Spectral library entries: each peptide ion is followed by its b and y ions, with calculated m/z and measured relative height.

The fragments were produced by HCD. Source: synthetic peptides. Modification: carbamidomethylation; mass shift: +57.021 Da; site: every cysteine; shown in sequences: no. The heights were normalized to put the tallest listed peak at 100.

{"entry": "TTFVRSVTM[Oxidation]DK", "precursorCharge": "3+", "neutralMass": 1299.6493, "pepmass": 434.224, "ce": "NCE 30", "peaks": [[147.113, 27, "y1"], [203.103, 18, "b2"], [262.140, 16, "y2"], [409.175, 4, "y3"], [426.716, 6, "y7^2"], [476.250, 27, "y8^2"], [510.223, 9, "y4"], [549.784, 100, "y9^2"], [600.308, 42, "y10^2"], [696.323, 4, "y6"], [791.441, 1, "b7"], [852.424, 1, "y7"]]}

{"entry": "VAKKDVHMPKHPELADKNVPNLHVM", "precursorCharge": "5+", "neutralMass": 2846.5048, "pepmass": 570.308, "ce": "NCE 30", "peaks": [[143.106, 1, "b4^3"], [150.058, 18, "y1"], [171.113, 14, "b2"], [249.127, 15, "y2"], [299.208, 3, "b3"], [355.686, 32, "y6^2"], [386.186, 12, "y3"], [389.732, 15, "b7^2"], [405.221, 3, "y7^2"], [424.573, 3, "b11^3"], [427.303, 3, "b4"], [455.252, 24, "b8^2"], [462.242, 23, "y8^2"], [499.270, 9, "y4"], [499.938, 7, "b13^3"], [503.779, 5, "b9^2"], [526.277, 34, "y14^3"], [537.633, 4, "b14^3"], [542.330, 30, "b5"], [561.312, 38, "b15^3"], [567.826, 8, "b10^2"], [583.803, 3, "y10^2"], [599.654, 9, "b16^3"], [613.313, 11, "y5"], [619.322, 9, "y11^2"], [636.356, 22, "b11^2"], [642.352, 26, "b17^3"], [647.012, 14, "y17^3"], [675.864, 9, "y12^2"], [680.367, 19, "b18^3"], [690.692, 7, "y18^3"], [710.365, 100, "y6"], [740.385, 5, "y13^2"], [749.403, 8, "b13^2"], [769.401, 4, "y20^3"], [783.755, 4, "b21^3"], [788.911, 8, "y14^2"], [809.434, 5, "y7"], [821.449, 11, "b22^3"], [841.464, 5, "b15^2"], [898.977, 9, "b16^2"], [909.497, 7, "b8"], [923.477, 3, "y8"], [1134.645, 3, "b10"]]}

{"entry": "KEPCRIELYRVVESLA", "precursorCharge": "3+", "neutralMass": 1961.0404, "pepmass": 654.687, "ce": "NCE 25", "peaks": [[203.139, 8, "y2"], [258.145, 6, "b2"], [457.232, 2, "b7^2"], [772.424, 4, "b12^2"], [836.946, 8, "b13^2"], [852.959, 100, "y14^2"], [880.462, 27, "b14^2"], [917.480, 29, "y15^2"], [937.004, 19, "b15^2"]]}

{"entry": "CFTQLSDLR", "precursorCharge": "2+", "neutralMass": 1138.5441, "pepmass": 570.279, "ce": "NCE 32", "peaks": [[175.119, 28, "y1"], [288.203, 91, "y2"], [308.106, 23, "b2"], [409.154, 19, "b3"], [490.262, 25, "y4"], [603.346, 43, "y5"], [731.405, 32, "y6"], [832.452, 100, "y7"], [979.521, 13, "y8"]]}

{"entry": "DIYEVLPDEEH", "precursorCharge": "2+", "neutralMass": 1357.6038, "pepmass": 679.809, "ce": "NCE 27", "peaks": [[156.077, 12, "y1"], [229.118, 23, "b2"], [285.119, 4, "y2"], [313.624, 2, "y5^2"], [392.182, 37, "b3"], [414.162, 5, "y3"], [521.224, 37, "b4"], [529.189, 4, "y4"], [565.754, 6, "y9^2"], [620.293, 22, "b5"], [626.242, 100, "y5"], [733.377, 3, "b6"], [739.326, 50, "y6"], [838.394, 32, "y7"], [967.437, 15, "y8"], [1130.500, 12, "y9"]]}

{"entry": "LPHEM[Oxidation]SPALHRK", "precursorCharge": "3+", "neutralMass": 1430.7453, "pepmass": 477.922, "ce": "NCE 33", "peaks": [[147.113, 4, "y1"], [211.144, 17, "b2"], [220.640, 20, "y3^2"], [277.182, 20, "y4^2"], [303.214, 16, "y2"], [312.644, 4, "b5^2"], [348.203, 7, "b3"], [356.160, 5, "b6^2"], [361.227, 37, "y6^2"], [404.687, 5, "b7^2"], [404.743, 10, "y7^2"], [440.273, 64, "y3"], [477.246, 6, "b4"], [478.261, 23, "y8^2"], [542.782, 36, "y9^2"], [553.357, 78, "y4"], [611.311, 100, "y10^2"], [624.281, 4, "b5"], [624.394, 43, "y5"], [643.327, 2, "b11^2"], [659.838, 43, "y11^2"], [711.313, 20, "b6"], [721.447, 35, "y6"], [808.479, 16, "y7"], [879.403, 11, "b8"], [955.514, 7, "y8"], [1084.557, 8, "y9"]]}